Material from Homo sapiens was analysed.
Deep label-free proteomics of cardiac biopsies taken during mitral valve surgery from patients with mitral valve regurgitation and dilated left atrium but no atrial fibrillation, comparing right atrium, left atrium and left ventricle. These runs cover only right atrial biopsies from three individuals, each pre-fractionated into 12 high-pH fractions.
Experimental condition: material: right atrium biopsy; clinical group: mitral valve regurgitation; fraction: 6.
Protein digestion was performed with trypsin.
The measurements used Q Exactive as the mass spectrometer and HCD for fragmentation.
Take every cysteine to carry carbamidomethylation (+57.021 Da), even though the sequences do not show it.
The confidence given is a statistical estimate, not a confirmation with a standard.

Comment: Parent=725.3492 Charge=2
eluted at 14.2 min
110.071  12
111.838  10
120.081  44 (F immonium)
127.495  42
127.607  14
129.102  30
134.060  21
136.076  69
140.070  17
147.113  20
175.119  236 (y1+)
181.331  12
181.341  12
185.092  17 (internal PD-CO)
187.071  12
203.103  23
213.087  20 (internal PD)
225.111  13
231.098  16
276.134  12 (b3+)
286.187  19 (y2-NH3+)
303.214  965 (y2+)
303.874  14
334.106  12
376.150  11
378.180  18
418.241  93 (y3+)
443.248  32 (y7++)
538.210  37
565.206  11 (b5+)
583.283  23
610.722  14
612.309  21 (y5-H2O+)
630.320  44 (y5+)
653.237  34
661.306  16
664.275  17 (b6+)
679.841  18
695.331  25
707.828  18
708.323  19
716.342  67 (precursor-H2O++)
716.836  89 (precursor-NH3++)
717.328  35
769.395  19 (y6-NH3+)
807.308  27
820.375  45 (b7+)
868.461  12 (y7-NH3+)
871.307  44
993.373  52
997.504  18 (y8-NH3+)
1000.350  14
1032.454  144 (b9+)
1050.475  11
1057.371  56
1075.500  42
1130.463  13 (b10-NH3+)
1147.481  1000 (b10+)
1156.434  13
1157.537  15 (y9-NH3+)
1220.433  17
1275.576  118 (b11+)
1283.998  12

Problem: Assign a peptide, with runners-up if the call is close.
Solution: GAFCEVRPDDKR (99%)

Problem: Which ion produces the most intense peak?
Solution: That's b10+ at m/z 1147.481, in other words the first 10 residues (GAFCEVRPDD), charge 1+.

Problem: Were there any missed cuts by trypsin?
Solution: No cut occurred after K11, so the count is 1.

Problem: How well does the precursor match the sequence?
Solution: The theoretical m/z is 725.3488, which gives an error of +0.6 ppm.